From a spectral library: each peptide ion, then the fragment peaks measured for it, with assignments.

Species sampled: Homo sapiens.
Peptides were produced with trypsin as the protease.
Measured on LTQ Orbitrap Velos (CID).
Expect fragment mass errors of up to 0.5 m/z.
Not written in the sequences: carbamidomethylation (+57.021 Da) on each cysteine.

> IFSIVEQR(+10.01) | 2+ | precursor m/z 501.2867
[233.15, 29] [a2+] [234.18, 4]
[261.19, 27] [b2+] [313.26, 11] [y2+]
[330.21, 12] [b3-H2O+] [348.24, 9] [b3+]
[362.39, 23] [y6-H2O++] [395.30, 5]
[415.36, 6] [416.29, 5]
[432.64, 6] [433.48, 4]
[435.63, 7] [436.36, 4]
[441.23, 5] [442.20, 25] [y3+]
[443.28, 18] [444.35, 6]
[447.44, 4] [461.49, 4]
[465.37, 4] [466.28, 4]
[474.98, 4] [540.22, 9]
[541.24, 57] [y4+] [542.24, 14] [y4+ 13C]
[543.36, 5] [545.35, 6]
[588.22, 5] [644.45, 4]
[654.38, 16] [y5+] [655.36, 4] [y5+ 13C]
[671.45, 5] [b6-H2O+] [723.42, 11] [y6-H2O+]
[740.35, 12] [741.42, 100] [y6+]
[742.42, 28] [y6+ 13C] [759.40, 4]
[788.45, 6] [888.40, 7] [y7+]
Posterior probability: 0.99